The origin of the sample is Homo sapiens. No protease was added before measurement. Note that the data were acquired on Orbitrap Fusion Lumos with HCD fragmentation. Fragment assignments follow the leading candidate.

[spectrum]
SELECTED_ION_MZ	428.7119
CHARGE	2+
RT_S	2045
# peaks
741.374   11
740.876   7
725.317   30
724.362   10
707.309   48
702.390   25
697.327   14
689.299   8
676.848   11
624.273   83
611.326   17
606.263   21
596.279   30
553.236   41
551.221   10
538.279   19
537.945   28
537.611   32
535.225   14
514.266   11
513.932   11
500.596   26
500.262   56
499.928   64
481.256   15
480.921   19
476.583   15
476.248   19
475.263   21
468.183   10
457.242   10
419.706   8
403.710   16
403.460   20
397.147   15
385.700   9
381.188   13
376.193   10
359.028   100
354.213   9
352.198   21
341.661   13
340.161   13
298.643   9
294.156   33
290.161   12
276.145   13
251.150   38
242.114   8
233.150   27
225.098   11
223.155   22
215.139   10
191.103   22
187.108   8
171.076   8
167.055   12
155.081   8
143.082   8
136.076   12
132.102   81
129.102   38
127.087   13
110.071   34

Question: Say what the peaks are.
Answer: 132.102 y1, 233.150 y2, 294.156 b3, 381.188 b4, 553.236 b6, 624.273 b7, 725.317 b8, 215.139 y2-H2O, 341.661 y7-H2O^2, 276.145 b3-H2O, 535.225 b6-H2O, 606.263 b7-H2O, 707.309 b8-H2O, 129.102 a2, 596.279 a7, 697.327 a8, 419.706 parent-H2O^2, 397.147 int(HSGD), 110.071 immonium H

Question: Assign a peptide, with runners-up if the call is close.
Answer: GVHSGDATL (confidence 99%)